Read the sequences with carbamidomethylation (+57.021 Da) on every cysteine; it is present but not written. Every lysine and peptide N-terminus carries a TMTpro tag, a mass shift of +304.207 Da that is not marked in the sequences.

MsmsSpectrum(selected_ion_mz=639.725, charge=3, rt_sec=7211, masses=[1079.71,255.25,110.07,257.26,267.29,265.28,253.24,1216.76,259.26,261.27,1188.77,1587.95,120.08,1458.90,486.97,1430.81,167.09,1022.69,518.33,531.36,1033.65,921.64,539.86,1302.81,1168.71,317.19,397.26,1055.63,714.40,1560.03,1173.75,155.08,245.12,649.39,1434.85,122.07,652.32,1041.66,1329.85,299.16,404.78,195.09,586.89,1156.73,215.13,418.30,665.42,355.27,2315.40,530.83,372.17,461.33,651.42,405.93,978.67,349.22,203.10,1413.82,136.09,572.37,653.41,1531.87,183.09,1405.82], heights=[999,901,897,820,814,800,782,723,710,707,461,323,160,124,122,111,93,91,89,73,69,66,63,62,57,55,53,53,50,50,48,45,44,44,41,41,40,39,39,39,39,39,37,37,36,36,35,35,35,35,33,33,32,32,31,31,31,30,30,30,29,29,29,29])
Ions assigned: b2^2 +KA = 404.78 | b3 +L = 921.64 | b3^2 = 461.33 | b4 +T = 1022.69 | b5 +G = 1079.71 | b6 +H = 1216.76 | b7 +L = 1329.85 | b7^2 = 665.42 | b8 +E = 1458.90 | b9 +E = 1587.95 | b5-H2O^2 = 531.36 | a6 = 1188.77 | internal-LEE = 372.17 | immonium H = 110.07
Proposed sequence: KALTGHLEEVVL
Conf.: high, 95%
Close rivals: none found
Mods: only the fixed ones | Calculated mass: 1916.1592 Da | Matched intensity: 34% | Bond coverage: 8 of 11 | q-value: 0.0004 | Precursor neutral mass: 1916.153 Da | Cleavage: one end was not made by the enzyme | Stretches of unproven order: K1-A2, V10-L12

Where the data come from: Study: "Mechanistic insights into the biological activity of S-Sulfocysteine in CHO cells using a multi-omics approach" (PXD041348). The specimen is from Cricetulus griseus. The sample: run type: fraction series; strain: CHO-K1 GS; material: cells; extract: tryptic peptides, high pH reversed-phase fraction; fraction: fraction 3. The protease used was trypsin. MS instrument: timsTOF Pro.